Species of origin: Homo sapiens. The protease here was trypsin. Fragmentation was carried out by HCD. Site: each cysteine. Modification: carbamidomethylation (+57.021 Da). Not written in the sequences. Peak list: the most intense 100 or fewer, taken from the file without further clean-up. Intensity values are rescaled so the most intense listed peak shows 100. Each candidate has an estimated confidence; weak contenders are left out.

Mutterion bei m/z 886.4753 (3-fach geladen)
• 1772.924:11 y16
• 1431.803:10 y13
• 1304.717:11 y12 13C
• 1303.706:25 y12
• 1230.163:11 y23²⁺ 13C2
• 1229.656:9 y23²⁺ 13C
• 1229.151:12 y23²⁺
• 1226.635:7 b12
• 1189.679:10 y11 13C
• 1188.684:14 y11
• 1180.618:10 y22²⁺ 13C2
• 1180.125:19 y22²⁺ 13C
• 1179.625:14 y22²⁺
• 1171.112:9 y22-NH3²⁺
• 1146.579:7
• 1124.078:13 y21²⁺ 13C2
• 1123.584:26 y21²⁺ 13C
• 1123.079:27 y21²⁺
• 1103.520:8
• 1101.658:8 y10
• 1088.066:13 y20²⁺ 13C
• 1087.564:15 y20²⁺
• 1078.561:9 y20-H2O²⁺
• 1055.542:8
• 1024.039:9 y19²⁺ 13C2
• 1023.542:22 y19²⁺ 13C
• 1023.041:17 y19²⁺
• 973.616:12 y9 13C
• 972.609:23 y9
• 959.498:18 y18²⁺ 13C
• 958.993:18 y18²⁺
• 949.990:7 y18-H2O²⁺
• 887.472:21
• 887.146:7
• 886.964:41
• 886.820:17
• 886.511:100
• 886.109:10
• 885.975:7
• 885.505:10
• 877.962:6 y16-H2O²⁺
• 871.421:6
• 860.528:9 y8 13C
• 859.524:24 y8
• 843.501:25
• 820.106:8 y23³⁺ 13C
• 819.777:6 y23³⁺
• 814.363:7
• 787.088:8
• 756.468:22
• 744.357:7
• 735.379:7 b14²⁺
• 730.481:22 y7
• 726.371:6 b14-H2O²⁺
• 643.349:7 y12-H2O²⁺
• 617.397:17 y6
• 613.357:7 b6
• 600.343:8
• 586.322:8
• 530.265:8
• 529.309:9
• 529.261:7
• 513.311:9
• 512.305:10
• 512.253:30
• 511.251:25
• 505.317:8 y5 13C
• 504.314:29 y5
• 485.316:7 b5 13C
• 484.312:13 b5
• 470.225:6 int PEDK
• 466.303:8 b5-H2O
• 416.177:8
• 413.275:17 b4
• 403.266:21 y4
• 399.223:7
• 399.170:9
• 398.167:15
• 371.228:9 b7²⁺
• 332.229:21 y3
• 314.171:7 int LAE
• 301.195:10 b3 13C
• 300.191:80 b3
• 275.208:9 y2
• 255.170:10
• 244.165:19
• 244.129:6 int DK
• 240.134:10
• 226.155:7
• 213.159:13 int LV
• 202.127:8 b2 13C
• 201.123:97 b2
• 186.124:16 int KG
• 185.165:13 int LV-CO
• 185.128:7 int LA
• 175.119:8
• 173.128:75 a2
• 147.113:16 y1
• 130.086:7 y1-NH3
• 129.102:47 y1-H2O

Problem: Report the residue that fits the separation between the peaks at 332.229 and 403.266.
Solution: Taking the difference yields 71.037, in agreement with alanine (A), residue mass 71.037.

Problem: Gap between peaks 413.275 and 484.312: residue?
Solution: Subtraction gives 71.037, which matches the residue mass of alanine (A) (71.037).

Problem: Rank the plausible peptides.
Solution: SLVLAEKGSPEDKDSEIELLTAGKK (fairly confident)